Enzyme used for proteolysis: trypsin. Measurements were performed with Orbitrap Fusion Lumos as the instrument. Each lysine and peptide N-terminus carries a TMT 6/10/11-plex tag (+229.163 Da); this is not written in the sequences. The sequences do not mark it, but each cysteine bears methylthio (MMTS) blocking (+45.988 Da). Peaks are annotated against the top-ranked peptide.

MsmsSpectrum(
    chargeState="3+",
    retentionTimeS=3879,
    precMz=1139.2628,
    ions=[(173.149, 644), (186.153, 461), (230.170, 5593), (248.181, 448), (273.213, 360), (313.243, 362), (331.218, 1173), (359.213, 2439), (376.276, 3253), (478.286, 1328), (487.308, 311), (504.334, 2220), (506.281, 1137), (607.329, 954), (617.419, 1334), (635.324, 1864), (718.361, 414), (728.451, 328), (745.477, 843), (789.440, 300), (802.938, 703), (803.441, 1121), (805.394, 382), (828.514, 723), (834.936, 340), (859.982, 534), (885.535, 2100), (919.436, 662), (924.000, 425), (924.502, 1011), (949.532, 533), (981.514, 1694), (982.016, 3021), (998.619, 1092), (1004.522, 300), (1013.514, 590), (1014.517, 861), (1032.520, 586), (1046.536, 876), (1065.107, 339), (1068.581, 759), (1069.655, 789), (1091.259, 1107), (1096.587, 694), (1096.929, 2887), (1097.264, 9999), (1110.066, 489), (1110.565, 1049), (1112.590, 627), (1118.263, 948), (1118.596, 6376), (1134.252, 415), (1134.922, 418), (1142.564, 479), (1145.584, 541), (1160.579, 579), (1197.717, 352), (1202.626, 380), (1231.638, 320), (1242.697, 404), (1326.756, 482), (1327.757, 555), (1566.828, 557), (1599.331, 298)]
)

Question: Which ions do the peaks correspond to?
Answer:
230.17 → intact tag
376.28 → y1
359.21 → b1
504.33 → y2
885.54 → y6-CH4SO
635.32 → b3
617.42 → y3
478.29 → a2
331.22 → a1
506.28 → b2
998.62 → y7-CH4SO
607.33 → a3
745.48 → y4
1069.66 → y8-CH4SO
828.51 → y5-CH4SO
919.44 → b6-CH4SO
1013.51 → b13^2+
1032.52 → b7-CH4SO
1160.58 → b8-CH4SO
1327.76 → y10-CH4SO iso1
949.53 → y6
1326.76 → y10-CH4SO
718.36 → b4-CH4SO
805.39 → b5-CH4SO
1197.72 → y9-CH4SO
834.94 → b10^2+
728.45 → y4-NH3
487.31 → y2-NH3

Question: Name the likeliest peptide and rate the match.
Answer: EFEM(ox)SNLQSKIEDEQALGM(ox)QLQK
ID confidence: near certain, 99%
Also possible: none found

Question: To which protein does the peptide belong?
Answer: Myosin-4 (Myh4, Q5SX39), residues 1088 to 1110; number of other genes with the same peptide: 1.

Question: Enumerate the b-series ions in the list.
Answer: b1, b2, b3, b10 and b13.

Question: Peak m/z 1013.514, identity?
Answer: Peak at m/z 1013.514, assigned b13^2+: the first 13 residues (EFEMSNLQSKIED), charge 2+.